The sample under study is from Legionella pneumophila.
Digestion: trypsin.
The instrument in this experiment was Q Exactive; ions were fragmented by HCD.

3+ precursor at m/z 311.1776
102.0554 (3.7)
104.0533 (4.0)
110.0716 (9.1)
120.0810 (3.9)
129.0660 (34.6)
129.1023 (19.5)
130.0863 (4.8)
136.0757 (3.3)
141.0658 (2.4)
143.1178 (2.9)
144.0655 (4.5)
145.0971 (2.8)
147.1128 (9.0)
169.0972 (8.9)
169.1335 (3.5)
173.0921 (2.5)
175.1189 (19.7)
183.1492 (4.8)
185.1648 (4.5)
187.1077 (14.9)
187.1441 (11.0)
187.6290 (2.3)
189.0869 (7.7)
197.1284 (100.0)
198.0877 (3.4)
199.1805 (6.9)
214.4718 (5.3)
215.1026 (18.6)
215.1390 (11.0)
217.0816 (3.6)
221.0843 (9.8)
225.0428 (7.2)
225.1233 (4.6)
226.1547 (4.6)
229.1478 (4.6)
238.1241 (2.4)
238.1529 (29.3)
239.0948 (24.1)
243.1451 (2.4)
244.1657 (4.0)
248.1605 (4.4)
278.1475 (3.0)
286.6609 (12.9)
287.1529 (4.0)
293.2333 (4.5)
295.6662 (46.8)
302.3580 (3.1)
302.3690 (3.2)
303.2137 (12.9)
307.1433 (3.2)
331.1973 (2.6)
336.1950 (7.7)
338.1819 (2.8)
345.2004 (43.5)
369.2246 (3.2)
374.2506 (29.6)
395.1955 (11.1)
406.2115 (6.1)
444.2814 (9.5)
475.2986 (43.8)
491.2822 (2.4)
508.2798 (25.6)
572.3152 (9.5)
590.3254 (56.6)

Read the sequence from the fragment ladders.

The precursor m/z of 311.1776 at charge 3+ translates to a neutral mass of 930.511 Da.

For the y series, read from the C-terminus and start from water plus a proton (19.018):
y1 175.1189: +156.1011 = R
y2 303.2137: +128.0948 = K
y3 374.2506: +71.0369 = A
y4 475.2986: +101.0480 = T
y5 590.3254: +115.0268 = D
The last y ion falls 341.19 short of MH+, which corresponds to a stretch of undetermined residues

From these steps alone: [gap 341.19]DTAKR.

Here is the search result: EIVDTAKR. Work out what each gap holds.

341.19 Da is EIV, whose residues add up to 341.195.
Whole peptide: calculated 930.513 Da, measured 930.511.

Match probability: 99%
Assignments:
y1	175.1189
y2	303.2137
y3	374.2506
y3++	187.6290
y4	475.2986
y4++	238.1529
y5	590.3254
y5++	295.6662
y6++	345.2004
y4-H2O++	229.1478
y5-H2O	572.3152
y5-H2O++	286.6609
y5-NH3++	287.1529
y6-H2O++	336.1950
b2-H2O	225.1233
a1	102.0554
a2	215.1390
int TA-CO	145.0971
int TA	173.0921
int VD-CO	187.1077
int DT-CO	189.0869
int VD	215.1026
int DT	217.0816